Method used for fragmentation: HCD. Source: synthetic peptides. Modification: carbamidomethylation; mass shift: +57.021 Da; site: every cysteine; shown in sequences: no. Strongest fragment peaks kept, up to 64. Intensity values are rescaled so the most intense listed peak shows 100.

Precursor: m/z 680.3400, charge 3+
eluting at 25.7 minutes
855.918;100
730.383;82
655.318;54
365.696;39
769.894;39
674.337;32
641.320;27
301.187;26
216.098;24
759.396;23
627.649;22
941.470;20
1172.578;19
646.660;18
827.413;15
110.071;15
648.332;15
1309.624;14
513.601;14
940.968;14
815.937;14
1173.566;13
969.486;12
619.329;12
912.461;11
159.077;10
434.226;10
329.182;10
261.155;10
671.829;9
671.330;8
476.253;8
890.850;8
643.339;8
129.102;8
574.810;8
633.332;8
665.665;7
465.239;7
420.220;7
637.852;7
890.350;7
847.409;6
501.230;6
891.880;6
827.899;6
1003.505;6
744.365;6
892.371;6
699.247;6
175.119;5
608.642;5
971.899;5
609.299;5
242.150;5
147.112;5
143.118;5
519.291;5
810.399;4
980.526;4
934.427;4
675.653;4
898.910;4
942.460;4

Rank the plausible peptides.
TGGIGDSRPPSFHPNVASSR
Probability correct: 99%

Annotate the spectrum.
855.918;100 y16^2
730.383;82 y7
655.318;54 b13^2
365.696;39 y7^2
769.894;39 y14^2
674.337;32 parent-H2O^3
641.320;27 unassigned
301.187;26 a4
216.098;24 b3
759.396;23 unassigned
627.649;22 y18^3
941.470;20 y18^2 iso1
1172.578;19 b12
646.660;18 y19^3
827.413;15 y15^2
110.071;15 Imm-H
648.332;15 y12^2
1309.624;14 b13
513.601;14 unassigned
940.968;14 y18^2
815.937;14 unassigned
1173.566;13 unassigned
969.486;12 y19^2
619.329;12 unassigned
912.461;11 y17^2
159.077;10 b2
434.226;10 y8^2
329.182;10 b4
261.155;10 unassigned
671.829;9 unassigned
671.330;8 unassigned
476.253;8 unassigned
890.850;8 unassigned
643.339;8 unassigned
129.102;8 unassigned
574.810;8 unassigned
633.332;8 y6
665.665;7 unassigned
465.239;7 unassigned
420.220;7 y4
637.852;7 unassigned
890.350;7 unassigned
847.409;6 y16-NH3^2
501.230;6 b6
891.880;6 unassigned
827.899;6 unassigned
1003.505;6 unassigned
744.365;6 b8
892.371;6 unassigned
699.247;6 unassigned
175.119;5 y1
608.642;5 y17^3
971.899;5 unassigned
609.299;5 unassigned
242.150;5 unassigned
147.112;5 unassigned
143.118;5 unassigned
519.291;5 y5
810.399;4 b16^2
980.526;4 unassigned
934.427;4 unassigned
675.653;4 unassigned
898.910;4 unassigned
942.460;4 unassigned